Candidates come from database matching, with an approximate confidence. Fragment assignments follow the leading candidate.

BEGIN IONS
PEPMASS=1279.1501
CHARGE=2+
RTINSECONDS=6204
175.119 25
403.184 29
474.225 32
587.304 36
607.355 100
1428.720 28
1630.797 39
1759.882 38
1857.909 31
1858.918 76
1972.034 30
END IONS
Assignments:
| m/z | ion |
|---|---|
| 175.119 | y1 |
| 403.184 | int(SSDL) |
| 474.225 | b5 |
| 587.304 | b6 |
| 607.355 | y5 |
| 1428.720 | y12 |
| 1630.797 | y14 |
| 1857.909 | y16 |
Likeliest peptide: ASSDLLLVQSDLYTLTDDGYVIR
ID confidence: 90%
Modifications: none; Explained intensity: 69%; Backbone bonds with an ion: 7 of 22; From protein: UTP--glucose-1-phosphate uridylyltransferase (A0A3Q7GKC8); Organism: Solanum lycopersicum; Order not shown by the fragments: A1-L5, V8-Q9, S10-D11, L12-D18, G19-I22

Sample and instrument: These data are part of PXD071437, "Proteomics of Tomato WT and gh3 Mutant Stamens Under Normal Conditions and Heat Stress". The sample analysed here came from Solanum lycopersicum. Sample conditions: strain: Micro-Tom; material: stamens from 10 mm floral buds. The digestion used trypsin. Acquisition instrument: Q Exactive.